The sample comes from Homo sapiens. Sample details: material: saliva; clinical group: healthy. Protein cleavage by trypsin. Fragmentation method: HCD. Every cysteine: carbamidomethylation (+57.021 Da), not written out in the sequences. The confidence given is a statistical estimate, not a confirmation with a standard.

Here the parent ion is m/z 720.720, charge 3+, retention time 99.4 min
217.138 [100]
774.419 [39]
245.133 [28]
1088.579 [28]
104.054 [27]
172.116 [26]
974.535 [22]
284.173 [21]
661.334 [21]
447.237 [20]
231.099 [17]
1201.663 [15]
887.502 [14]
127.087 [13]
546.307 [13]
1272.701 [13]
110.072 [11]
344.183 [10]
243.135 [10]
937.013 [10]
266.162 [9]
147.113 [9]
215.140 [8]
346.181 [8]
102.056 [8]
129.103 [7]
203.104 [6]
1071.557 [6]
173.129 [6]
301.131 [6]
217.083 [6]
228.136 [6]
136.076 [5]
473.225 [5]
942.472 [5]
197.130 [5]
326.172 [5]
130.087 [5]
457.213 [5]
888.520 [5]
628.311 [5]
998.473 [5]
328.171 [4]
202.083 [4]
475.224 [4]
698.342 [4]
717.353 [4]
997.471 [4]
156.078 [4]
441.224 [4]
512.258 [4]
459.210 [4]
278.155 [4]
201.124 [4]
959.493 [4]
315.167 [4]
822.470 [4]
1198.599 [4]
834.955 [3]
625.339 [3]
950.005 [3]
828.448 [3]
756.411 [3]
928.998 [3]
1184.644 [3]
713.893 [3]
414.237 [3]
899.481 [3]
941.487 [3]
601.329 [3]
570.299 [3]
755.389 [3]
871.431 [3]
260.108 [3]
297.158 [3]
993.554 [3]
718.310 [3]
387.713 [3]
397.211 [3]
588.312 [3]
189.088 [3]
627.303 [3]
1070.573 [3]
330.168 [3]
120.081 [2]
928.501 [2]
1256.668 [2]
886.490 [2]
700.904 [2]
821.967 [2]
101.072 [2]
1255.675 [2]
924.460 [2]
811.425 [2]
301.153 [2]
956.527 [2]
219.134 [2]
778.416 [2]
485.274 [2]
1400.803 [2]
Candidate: MLTELEK(+43.01)ALNSIIDVYHK
Certainty: 0.90
Competing matches: (+43.01)-MLTELEKALNSIIDVYHK 0.10
Modified residues: carbamylation on K7; Molecular formula: C96H158N24O30S; Theoretical neutral mass: 2159.1296 Da; Share of listed intensity explained: 79%; From protein: Protein S100-A8 (S100A8, P05109); Residues: 1-18
Explained peaks for the first candidate: a2 217.138, y6 774.419, b2 245.133, y9 1088.579, immonium M 104.054, y8 974.535, y2 284.173, y5 661.334, y3 447.237, int. TE 231.099, y10 1201.663, y7 887.502, y4 546.307, y11 1272.701, immonium H 110.072, int. LTE 344.183, int. EL 243.135, y2-H2O 266.162, y1 147.113, int. LT 215.140, b3 346.181, immonium E 102.056, y1-H2O 129.103, int. TE-CO 203.104, y9-NH3 1071.557, int. SI-CO 173.129, int. YH 301.131, int. LN 228.136, immonium Y 136.076, int. TELE 473.225, b8-NH3 942.472, int. LT-H2O 197.130, int. LTE-H2O 326.172, y1-NH3 130.087, b4-H2O 457.213, b3-H2O 328.171, int. NS 202.083, b4 475.224, b6 717.353, int. SI 201.124, b8 959.493, int. LNS 315.167, y14-NH3 2+ 834.955, y16-NH3 2+ 950.005, y6-H2O 756.411, y10-NH3 1184.644, y12-NH3 2+ 713.893, int. LEK(+43.01) 414.237, y15-NH3 2+ 899.481, b8-H2O 941.487, b5-H2O 570.299, b7-NH3 871.431, int. LNS-H2O 297.158, y6 2+ 387.713, b5 588.312, y9-H2O 1070.573, y11-NH3 M+1 1256.668, y11-NH3 1255.675, int. EK(+43.01) 301.153, y8-H2O 956.527, y13-NH3 2+ 778.416, int. LEK(+43.01)A 485.274